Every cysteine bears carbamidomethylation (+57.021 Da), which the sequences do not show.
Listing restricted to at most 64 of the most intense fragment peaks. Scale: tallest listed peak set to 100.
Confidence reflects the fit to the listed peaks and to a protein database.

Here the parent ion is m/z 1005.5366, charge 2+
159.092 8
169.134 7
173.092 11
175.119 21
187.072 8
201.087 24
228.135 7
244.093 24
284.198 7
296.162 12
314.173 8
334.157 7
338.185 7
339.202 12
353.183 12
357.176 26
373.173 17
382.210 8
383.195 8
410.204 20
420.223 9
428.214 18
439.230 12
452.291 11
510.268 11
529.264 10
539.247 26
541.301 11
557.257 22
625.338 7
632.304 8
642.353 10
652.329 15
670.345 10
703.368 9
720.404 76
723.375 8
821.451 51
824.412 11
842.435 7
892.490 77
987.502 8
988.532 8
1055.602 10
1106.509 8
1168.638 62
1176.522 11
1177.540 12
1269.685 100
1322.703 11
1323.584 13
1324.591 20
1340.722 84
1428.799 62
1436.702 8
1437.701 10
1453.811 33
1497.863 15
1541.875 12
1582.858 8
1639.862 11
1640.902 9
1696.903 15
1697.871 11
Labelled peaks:
175.12	y1 +R
338.19	y2 +Y
439.23	y3 +T
510.27	y4 +A
720.40	y6 +PL
821.45	y7 +T
892.49	y8 +A
1168.64	y10 +YL
1269.69	y11 +T
1340.72	y12 +A
1453.81	y13 +L
1582.86	y14 +E
1639.86	y15 +G
1696.90	y16 +G
201.09	b2 +EA
314.17	b3 +L
428.21	b5 +GG
557.26	b6 +E
670.35	b7 +L
1322.70	y12-H2O
296.16	b3-H2O
353.18	b4-H2O
410.20	b5-H2O
539.25	b6-H2O
652.33	b7-H2O
824.41	b9-H2O
173.09	a2
529.26	a6
187.07	int GE
228.14	int LGG
244.09	int GGE
357.18	int LGGE
Putative peptide: EALGGELATYLATPLATYR
Match probability: 0.99
Not ruled out: none close
Mods: none | Molecular formula: C91H144N22O29 | Theoretical neutral mass: 2009.0470 Da | Precursor mass error: +5.8 ppm | Backbone bonds with an ion: 15 of 18 | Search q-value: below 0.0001 | Source protein: DNA helicase (MXAN_0520, Q1DEY4) | Protein positions: 577-595 | Taxon: Myxococcus xanthus | Stretches of unproven order: E1-A2, Y10-L11, P14-L15

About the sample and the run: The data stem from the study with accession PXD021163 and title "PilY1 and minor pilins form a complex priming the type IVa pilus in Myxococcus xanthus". Origin (species): Myxococcus xanthus DK 1622. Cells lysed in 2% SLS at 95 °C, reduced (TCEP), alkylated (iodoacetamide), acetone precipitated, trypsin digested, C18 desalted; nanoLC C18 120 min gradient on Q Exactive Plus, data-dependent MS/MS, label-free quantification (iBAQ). Recorded for this sample: strain: DK1622 derivative. Proteolysis was carried out with trypsin.